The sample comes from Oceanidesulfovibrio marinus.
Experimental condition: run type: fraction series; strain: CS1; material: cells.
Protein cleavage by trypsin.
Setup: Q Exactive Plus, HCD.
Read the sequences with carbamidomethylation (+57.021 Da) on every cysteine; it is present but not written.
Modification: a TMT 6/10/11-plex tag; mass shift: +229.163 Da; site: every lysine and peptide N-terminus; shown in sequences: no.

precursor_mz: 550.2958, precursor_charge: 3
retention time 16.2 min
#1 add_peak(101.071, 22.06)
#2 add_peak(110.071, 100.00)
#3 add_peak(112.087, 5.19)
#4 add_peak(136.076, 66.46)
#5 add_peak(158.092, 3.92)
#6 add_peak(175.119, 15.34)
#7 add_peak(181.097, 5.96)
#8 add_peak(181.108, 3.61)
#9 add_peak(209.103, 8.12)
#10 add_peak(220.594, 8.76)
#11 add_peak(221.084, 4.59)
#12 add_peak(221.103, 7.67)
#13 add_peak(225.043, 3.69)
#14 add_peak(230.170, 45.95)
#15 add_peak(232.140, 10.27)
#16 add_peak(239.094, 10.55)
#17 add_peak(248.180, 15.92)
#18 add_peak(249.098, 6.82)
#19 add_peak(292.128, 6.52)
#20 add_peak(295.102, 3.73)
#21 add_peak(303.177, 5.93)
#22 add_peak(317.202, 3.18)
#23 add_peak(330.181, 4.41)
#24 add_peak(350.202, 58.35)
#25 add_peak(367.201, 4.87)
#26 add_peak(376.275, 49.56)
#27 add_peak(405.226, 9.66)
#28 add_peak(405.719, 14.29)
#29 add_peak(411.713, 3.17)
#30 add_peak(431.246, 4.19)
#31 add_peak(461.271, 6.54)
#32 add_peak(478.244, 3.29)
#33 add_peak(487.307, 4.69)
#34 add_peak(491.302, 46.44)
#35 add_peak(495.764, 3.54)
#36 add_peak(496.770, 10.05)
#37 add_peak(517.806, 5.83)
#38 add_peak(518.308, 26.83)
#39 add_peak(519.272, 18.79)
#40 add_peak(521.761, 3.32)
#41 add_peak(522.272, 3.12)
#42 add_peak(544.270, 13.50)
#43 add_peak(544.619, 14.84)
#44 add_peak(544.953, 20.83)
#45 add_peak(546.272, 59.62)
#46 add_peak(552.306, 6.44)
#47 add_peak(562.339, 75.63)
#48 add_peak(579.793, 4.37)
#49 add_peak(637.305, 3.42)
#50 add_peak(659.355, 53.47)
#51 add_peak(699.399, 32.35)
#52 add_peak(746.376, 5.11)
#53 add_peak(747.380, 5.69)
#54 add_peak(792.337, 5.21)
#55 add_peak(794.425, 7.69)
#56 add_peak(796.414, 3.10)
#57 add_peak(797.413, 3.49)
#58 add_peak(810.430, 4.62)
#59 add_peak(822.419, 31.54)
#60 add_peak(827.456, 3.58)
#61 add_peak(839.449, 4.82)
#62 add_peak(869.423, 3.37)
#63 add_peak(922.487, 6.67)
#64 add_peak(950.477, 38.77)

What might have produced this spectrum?
SNDLYQHADK, 0.99

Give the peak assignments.
| m/z | ion |
|---|---|
| 101.071 | imm Q |
| 110.071 | imm H |
| 136.076 | imm Y |
| 181.108 | HA-CO internal |
| 209.103 | HA internal |
| 230.170 | whole tag |
| 292.128 | YQ internal |
| 317.202 | b1 |
| 350.202 | y4++ |
| 376.275 | y1 |
| 405.226 | y5-H2O++ |
| 405.719 | y5-NH3++ |
| 431.246 | b2 |
| 491.302 | y2 |
| 495.764 | y6++ |
| 544.270 | b7++ |
| 544.619 | p-NH3+++ |
| 544.953 | p-NH3+++ isotope |
| 546.272 | b3 |
| 552.306 | y7++ |
| 562.339 | y3 |
| 579.793 | b8++ |
| 637.305 | b9++ |
| 659.355 | b4 |
| 699.399 | y4 |
| 794.425 | a5 |
| 810.430 | y5-NH3 |
| 822.419 | b5 |
| 827.456 | y5 |
| 922.487 | a6 |
| 950.477 | b6 |

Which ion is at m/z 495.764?
m/z 495.764: y6++, the last 6 residues (YQHADK), charge 2+.

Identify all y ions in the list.
y1, y2, y3, y4, y5, y6 and y7.